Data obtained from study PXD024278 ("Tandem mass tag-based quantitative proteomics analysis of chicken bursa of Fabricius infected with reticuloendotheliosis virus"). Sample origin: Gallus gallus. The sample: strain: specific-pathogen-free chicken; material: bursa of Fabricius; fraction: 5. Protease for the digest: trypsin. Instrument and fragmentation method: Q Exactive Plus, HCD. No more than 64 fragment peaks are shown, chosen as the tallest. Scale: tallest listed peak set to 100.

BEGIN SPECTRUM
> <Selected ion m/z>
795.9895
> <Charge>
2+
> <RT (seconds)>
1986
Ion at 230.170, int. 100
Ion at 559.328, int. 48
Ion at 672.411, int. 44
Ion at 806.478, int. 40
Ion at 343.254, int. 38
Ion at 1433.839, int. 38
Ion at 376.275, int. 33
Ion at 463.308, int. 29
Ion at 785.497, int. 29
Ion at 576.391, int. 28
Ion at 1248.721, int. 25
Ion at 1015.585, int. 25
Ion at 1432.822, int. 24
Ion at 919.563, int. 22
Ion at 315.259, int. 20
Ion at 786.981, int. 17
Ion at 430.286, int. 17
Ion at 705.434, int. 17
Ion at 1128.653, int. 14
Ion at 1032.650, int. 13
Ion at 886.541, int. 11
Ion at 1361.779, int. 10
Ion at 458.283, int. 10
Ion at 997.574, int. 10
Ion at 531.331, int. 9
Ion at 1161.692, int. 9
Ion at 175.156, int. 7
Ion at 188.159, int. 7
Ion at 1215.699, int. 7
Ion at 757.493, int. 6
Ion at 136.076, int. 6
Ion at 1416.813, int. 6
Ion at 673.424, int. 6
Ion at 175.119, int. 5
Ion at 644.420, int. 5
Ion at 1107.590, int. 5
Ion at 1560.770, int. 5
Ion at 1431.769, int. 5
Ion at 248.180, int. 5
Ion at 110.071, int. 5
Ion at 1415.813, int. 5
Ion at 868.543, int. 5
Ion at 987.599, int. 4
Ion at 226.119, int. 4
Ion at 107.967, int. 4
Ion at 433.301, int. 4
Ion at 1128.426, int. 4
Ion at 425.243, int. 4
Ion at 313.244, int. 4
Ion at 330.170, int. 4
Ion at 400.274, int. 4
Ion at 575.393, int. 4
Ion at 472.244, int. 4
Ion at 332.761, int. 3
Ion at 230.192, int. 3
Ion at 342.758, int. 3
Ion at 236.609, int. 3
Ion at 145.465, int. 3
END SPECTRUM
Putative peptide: (tmt)-LSELITEISK(tmt)
How sure: very high
Modified residues: a TMT 6/10/11-plex tag on the N-terminus and a TMT 6/10/11-plex tag on K10 | Molecular formula: C66[13C]8H129N13[15N]2O22 | Error: -0.1 ppm | Intensity explained: 72% | Cleavages seen: 9 of 9 | Source protein: Sentrin-specific protease 7 (SENP7, A0A8V0XJP6) | Species: Gallus gallus | Precursor neutral mass: 1589.964 Da | Order not fixed by the main ion series: none
Matched peaks: 230.170 = cleaved tag | 559.328 = b3 | 672.411 = b4 | 806.478 = y5 | 343.254 = b1 | 376.275 = y1 | 463.308 = y2 | 785.497 = b5 | 576.391 = y3 | 1248.721 = y9 | 1015.585 = b7 | 919.563 = y6 | 315.259 = a1 | 786.981 = precursor-H2O 2+ | 430.286 = b2 | 705.434 = y4 | 1032.650 = y7 | 886.541 = b6 | 997.574 = b7-H2O | 531.331 = a3 | 1161.692 = y8 | 1215.699 = b9 | 644.420 = a4